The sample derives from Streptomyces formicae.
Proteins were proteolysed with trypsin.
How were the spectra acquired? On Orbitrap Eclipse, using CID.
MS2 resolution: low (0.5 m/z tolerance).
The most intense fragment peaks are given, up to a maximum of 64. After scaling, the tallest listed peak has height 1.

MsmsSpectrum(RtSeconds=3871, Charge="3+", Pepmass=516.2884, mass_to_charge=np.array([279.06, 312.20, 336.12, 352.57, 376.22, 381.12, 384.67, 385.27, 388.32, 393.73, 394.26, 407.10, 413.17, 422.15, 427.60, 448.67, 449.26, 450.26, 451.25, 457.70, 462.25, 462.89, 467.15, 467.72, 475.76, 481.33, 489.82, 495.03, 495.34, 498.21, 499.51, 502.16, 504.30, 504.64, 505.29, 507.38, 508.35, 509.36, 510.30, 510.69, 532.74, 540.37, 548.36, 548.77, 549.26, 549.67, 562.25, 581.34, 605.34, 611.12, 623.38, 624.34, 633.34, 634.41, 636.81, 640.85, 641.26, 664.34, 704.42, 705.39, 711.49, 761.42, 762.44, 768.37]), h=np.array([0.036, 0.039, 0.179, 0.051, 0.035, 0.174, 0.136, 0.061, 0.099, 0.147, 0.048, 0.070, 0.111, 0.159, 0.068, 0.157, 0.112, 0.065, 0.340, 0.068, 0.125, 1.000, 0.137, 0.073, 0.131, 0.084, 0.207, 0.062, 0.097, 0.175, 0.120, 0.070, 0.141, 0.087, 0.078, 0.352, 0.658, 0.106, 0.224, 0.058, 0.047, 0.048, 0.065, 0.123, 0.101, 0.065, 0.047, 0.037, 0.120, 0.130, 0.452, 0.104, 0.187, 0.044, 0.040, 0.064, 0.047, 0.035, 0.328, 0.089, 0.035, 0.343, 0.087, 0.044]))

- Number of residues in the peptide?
  It has 9 residues.

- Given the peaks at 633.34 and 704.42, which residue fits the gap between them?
  The gap comes to 71.08. The residue that fits is alanine (A), residue mass 71.04.

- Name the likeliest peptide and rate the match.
  (tmtpro)-AWAAGYDGK(tmtpro) [99%]

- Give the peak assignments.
  y1 451.25
y2 508.35
y3 623.38
y3++ 312.20
y4++ 393.73
y5++ 422.15
b1 376.22
b2 562.25
b3 633.34
b4 704.42
b5 761.42
b5++ 381.12
b6++ 462.89
b8++ 548.77
a3 or y3-H2O 605.34
parent-H2O+++ 510.30
y2 iso1 509.36
y3 iso1 624.34
b3 iso1 634.41
b4 iso1 705.39
b5 iso1 762.44